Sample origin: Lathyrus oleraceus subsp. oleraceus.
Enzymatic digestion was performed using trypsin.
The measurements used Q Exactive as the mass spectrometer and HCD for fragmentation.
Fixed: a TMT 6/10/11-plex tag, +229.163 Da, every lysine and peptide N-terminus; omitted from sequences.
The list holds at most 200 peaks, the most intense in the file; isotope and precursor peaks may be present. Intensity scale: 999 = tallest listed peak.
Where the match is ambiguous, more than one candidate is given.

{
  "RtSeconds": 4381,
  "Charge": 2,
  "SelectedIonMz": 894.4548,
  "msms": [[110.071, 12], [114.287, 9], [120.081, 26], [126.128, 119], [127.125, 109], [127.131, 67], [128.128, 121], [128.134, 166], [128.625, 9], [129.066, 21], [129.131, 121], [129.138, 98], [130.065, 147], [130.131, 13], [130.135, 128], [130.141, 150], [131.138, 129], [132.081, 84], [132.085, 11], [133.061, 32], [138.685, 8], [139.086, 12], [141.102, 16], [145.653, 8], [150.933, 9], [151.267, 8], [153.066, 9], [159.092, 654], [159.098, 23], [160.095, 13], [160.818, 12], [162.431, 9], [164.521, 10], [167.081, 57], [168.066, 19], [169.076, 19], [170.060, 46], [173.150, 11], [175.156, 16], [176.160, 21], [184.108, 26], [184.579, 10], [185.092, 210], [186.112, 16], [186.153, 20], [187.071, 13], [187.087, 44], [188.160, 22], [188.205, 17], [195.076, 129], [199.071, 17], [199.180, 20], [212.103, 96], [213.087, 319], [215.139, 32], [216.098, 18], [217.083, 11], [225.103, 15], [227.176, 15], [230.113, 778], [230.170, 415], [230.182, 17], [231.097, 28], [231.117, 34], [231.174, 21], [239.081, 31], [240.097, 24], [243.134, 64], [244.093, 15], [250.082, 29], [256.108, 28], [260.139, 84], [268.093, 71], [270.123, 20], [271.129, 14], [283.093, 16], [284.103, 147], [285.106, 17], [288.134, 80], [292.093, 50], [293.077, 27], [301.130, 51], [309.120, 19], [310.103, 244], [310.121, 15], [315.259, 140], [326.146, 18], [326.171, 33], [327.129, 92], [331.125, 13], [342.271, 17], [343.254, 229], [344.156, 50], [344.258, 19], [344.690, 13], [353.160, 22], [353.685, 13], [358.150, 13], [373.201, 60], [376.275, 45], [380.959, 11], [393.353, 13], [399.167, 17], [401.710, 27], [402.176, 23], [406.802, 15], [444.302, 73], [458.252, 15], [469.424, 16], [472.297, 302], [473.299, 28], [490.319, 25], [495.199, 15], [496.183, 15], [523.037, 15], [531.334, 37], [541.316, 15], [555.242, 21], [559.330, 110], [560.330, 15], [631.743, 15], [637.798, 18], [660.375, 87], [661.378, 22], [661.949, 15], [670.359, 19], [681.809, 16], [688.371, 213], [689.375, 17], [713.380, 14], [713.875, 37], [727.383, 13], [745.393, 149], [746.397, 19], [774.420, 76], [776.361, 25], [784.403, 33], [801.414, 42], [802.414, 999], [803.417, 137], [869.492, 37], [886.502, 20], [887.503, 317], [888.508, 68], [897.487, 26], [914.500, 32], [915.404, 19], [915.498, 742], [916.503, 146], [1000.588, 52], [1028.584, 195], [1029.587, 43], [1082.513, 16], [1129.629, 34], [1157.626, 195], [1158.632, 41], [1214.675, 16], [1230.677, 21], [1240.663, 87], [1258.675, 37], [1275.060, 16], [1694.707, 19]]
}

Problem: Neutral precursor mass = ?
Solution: Neutral mass: 1786.895 Da; formula: (m/z − 1.00728) × 2.

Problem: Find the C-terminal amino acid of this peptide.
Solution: N, that is, asparagine.

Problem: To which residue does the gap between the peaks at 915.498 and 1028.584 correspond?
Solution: The separation is 113.086, consistent with leucine or isoleucine (L/I) at residue mass 113.084.

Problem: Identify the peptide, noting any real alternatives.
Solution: IESEGGLIETWNPN
Probability: 99%

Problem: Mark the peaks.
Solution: 133.06 y1, 230.11 y2, 344.16 y3, 343.25 b1, 472.30 b2, 559.33 b3, 688.37 b4, 745.39 b5, 802.41 b6, 915.50 b7, 1028.58 b8, 1157.63 b9, 1258.68 b10, 212.10 y2-H2O, 213.09 y2-NH3, 326.15 y3-H2O, 327.13 y3-NH3, 541.32 b3-H2O, 670.36 b4-H2O, 727.38 b5-H2O, 784.40 b6-H2O, 897.49 b7-H2O, 1240.66 b10-H2O, 315.26 a1, 444.30 a2, 531.33 a3, 660.38 a4, 774.42 a6, 887.50 a7, 1000.59 a8, 1129.63 a9, 1230.68 a10, 187.07 int(EG), 199.07 int(ES-H2O), 199.18 int(LI-CO), 215.14 int(IE-CO), 217.08 int(ES), 227.18 int(LI), 231.10 int(ET), 243.13 int(IE), 244.09 int(EGG), 260.14 int(TW-CO), 270.12 int(TW-H2O), 288.13 int(TW), 301.13 int(WN), 331.13 int(SEGG), 402.18 int(TWN), 159.09 Imm-W, 230.17 tag ion, 126.13 reporter ion, 127.13 reporter ion, 127.13 reporter ion, 128.13 reporter ion, 128.13 reporter ion, 129.13 reporter ion, 129.14 reporter ion, 130.13 reporter ion, 130.14 reporter ion, 130.14 reporter ion, 131.14 reporter ion, 160.10 Imm-W M+1, 344.26 b1 M+1, 473.30 b2 M+1, 560.33 b3 M+1, 661.38 a4 M+1, 689.38 b4 M+1, 746.40 b5 M+1, 803.42 b6 M+1, 888.51 a7 M+1, 916.50 b7 M+1, 1029.59 b8 M+1, 1158.63 b9 M+1

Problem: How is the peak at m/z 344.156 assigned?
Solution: The signal at m/z 344.156 is annotated y3: the last 3 residues (NPN), charge 1+.